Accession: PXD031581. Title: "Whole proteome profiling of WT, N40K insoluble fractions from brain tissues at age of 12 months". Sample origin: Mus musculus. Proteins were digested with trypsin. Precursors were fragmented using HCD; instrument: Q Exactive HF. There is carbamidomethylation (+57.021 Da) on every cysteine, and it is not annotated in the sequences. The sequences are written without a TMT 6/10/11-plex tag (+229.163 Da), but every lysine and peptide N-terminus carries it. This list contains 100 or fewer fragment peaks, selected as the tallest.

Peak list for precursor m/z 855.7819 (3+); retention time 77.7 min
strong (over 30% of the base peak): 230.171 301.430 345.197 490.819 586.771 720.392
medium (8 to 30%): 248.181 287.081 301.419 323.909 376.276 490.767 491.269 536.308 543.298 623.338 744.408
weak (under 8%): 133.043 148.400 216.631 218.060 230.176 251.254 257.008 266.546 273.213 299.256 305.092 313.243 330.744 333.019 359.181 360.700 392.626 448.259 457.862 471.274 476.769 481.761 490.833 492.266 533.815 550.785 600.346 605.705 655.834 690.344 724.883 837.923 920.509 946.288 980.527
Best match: DPTPSM(ox)LGLCGSLASIPSCK (very likely)
Modified residues: oxidation on M6 | Calculated monoisotopic mass: 2564.3054 Da | Source protein: RUN domain-containing protein 3A (Rundc3a, O08576) | Protein positions: 402-421 | Protein's organism: Mus musculus | Neutral mass: 2564.324 Da | Stretches of unproven order: P2-T3, P4-A14, S15-I16
Assigned peaks: immonium C(cam) (133.043), tag ion (230.171), internal CGS-H2O (287.081), internal CGS (305.092), b1 (345.197), y4++ (360.700), y1 (376.276), y2 (536.308), b3 (543.298), y3 (623.338), y4 (720.392), y6 (920.509), b8-CH4SO (980.527)